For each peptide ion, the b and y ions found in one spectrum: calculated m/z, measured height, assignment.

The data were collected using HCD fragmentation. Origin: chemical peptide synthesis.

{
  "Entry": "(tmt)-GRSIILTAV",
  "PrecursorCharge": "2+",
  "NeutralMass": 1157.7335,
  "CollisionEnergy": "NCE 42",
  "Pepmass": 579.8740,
  "mass_to_charge": [118.086, 189.123, 287.192, 290.171, 322.208, 378.750, 435.292, 443.293, 485.816, 521.335, 643.409, 756.493, 869.577, 970.625, 1041.662],
  "I": [365, 516, 32, 75, 591, 999, 902, 97, 784, 269, 258, 408, 172, 75, 21],
  "ion": ["y1", "y2", "b1", "y3", "b4^2", "b5^2", "b6^2", "b2", "b7^2", "b8^2", "b4", "b5", "b6", "b7", "b8"]
}

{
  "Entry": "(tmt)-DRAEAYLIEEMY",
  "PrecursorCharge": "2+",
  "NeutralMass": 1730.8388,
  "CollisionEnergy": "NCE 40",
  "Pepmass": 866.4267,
  "mass_to_charge": [182.081, 313.122, 345.197, 468.243, 501.298, 524.785, 572.335, 581.327, 645.848, 701.378, 710.370, 772.415, 935.478, 1048.562, 1161.646, 1290.689, 1419.732],
  "I": [290, 110, 130, 829, 70, 999, 50, 390, 609, 130, 210, 140, 390, 390, 80, 80, 50],
  "ion": ["y1", "y2", "b1", "b6^2", "b2", "b7^2", "b3", "b8^2", "b9^2", "b4", "b10^2", "b5", "b6", "b7", "b8", "b9", "b10"]
}

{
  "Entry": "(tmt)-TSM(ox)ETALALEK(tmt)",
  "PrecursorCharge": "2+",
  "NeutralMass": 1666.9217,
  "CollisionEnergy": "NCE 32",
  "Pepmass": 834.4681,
  "mass_to_charge": [331.218, 376.276, 418.250, 505.318, 565.285, 618.402, 689.440, 694.328, 795.376, 866.413, 873.561, 974.608, 979.497, 1050.534, 1103.651, 1163.618, 1250.686, 1292.661, 1337.718],
  "I": [430, 999, 250, 500, 80, 500, 619, 170, 130, 230, 420, 380, 280, 270, 230, 130, 50, 190, 110],
  "ion": ["b1", "y1", "b2", "y2", "b3", "y3", "y4", "b4", "b5", "b6", "y6", "y7", "b7", "b8", "y8", "b9", "y9", "b10", "y10"]
}

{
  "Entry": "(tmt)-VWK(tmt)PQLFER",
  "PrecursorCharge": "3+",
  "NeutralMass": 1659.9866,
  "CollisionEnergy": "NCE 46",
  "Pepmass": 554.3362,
  "mass_to_charge": [175.119, 226.119, 304.162, 329.239, 436.792, 451.230, 485.318, 515.318, 549.347, 564.314, 573.845, 605.889, 666.885, 692.373, 789.425, 1146.683],
  "I": [999, 769, 90, 629, 729, 110, 40, 230, 440, 130, 30, 60, 60, 50, 629, 20],
  "ion": ["y1", "y3^2", "y2", "b1", "b3^2", "y3", "b4^2", "b2", "b5^2", "y4", "y7^2", "b6^2", "y8^2", "y5", "y6", "y7"]
}

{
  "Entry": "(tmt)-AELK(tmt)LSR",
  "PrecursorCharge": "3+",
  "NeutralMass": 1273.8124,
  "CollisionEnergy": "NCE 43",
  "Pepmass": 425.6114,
  "mass_to_charge": [175.119, 262.151, 301.207, 366.750, 375.235, 423.292, 430.250, 450.800, 487.813, 507.342, 543.334, 732.493, 845.577],
  "I": [999, 130, 230, 20, 120, 110, 579, 509, 70, 70, 200, 10, 10],
  "ion": ["y1", "y2", "b1", "y4^2", "y3", "y5^2", "b2", "b4^2", "y6^2", "b5^2", "b3", "y4", "y5"]
}

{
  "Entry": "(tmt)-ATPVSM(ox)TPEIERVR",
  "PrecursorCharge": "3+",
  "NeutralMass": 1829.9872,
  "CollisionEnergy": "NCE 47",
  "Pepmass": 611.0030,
  "mass_to_charge": [175.119, 215.648, 274.187, 280.169, 301.207, 336.711, 402.255, 430.288, 449.759, 499.308, 500.283, 559.331, 598.376, 672.415, 685.408, 801.458, 898.510],
  "I": [280, 60, 80, 20, 330, 90, 999, 60, 320, 50, 40, 30, 210, 40, 140, 20, 70],
  "ion": ["y1", "y3^2", "y2", "y4^2", "b1", "y5^2", "b2", "y3", "y7^2", "b3", "y8^2", "y4", "b4", "y5", "b5", "y6", "y7"]
}

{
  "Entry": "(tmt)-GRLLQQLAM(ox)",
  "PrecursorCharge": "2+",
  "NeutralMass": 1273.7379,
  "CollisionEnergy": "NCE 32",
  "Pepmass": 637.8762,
  "mass_to_charge": [166.053, 237.090, 335.234, 350.174, 399.263, 443.293, 463.293, 478.233, 519.835, 555.353, 669.461, 797.519, 925.578, 1038.662, 1109.699],
  "I": [240, 130, 20, 20, 80, 40, 440, 20, 679, 999, 50, 90, 160, 140, 140],
  "ion": ["y1", "y2", "b4^2", "y3", "b5^2", "b2", "b6^2", "y4", "b7^2", "b8^2", "b4", "b5", "b6", "b7", "b8"]
}

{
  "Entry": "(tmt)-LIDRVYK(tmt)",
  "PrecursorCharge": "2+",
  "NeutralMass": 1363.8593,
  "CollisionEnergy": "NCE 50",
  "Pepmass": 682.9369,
  "mass_to_charge": [343.254, 364.237, 376.276, 397.758, 456.338, 539.339, 571.365, 638.407, 727.466, 794.509, 826.535, 989.598],
  "I": [999, 20, 310, 50, 280, 250, 719, 160, 110, 50, 30, 20],
  "ion": ["b1", "b4^2", "y1", "y4^2", "b2", "y2", "b3", "y3", "b4", "y4", "b5", "b6"]
}

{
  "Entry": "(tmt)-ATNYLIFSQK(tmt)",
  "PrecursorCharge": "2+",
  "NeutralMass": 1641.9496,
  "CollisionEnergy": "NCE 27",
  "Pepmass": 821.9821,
  "mass_to_charge": [301.207, 376.276, 402.255, 504.334, 516.298, 591.366, 679.361, 738.435, 792.445, 851.519, 905.529, 964.603, 1052.598, 1127.666, 1241.709, 1342.757],
  "I": [519, 589, 280, 390, 330, 649, 589, 999, 949, 719, 849, 370, 320, 140, 190, 300],
  "ion": ["b1", "y1", "b2", "y2", "b3", "y3", "b4", "y4", "b5", "y5", "b6", "y6", "b7", "y7", "y8", "y9"]
}

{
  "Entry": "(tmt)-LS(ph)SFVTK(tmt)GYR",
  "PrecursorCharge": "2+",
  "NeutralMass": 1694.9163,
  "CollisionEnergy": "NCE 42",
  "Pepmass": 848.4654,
  "mass_to_charge": [175.119, 338.182, 343.254, 395.204, 593.843, 752.462, 853.509, 952.578, 1099.646, 1186.678],
  "I": [769, 90, 999, 290, 120, 190, 170, 160, 160, 210],
  "ion": ["y1", "y2", "b1", "y3", "y8^2", "y4", "y5", "y6", "y7", "y8"]
}

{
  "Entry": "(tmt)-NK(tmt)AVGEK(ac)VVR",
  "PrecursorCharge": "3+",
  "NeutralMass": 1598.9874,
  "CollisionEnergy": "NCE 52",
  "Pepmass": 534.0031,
  "mass_to_charge": [175.119, 274.187, 344.213, 351.239, 373.256, 386.758, 436.292, 464.803, 529.324, 543.361, 614.377, 672.404, 701.471, 713.445, 729.425, 772.508, 828.494, 899.531],
  "I": [999, 110, 240, 170, 110, 240, 120, 140, 180, 180, 70, 30, 40, 30, 100, 40, 60, 80],
  "ion": ["y1", "y2", "b1", "b2^2", "y3", "b3^2", "b4^2", "b5^2", "b6^2", "y4", "b7^2", "y5", "b2", "b9^2", "y6", "b3", "y7", "y8"]
}

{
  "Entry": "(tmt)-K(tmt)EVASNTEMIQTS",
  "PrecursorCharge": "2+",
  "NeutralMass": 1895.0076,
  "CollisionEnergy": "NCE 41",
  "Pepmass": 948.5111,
  "mass_to_charge": [104.052, 106.050, 207.098, 335.156, 544.329, 587.428, 594.853, 659.374, 716.471, 724.895, 815.539, 886.576, 973.608, 1087.651, 1188.699, 1317.741, 1448.782],
  "I": [90, 130, 50, 20, 999, 290, 689, 959, 380, 80, 190, 170, 80, 160, 40, 110, 20],
  "ion": ["imm(M)", "y1", "y2", "y3", "b6^2", "b1", "b7^2", "b8^2", "b2", "b9^2", "b3", "b4", "b5", "b6", "b7", "b8", "b9"]
}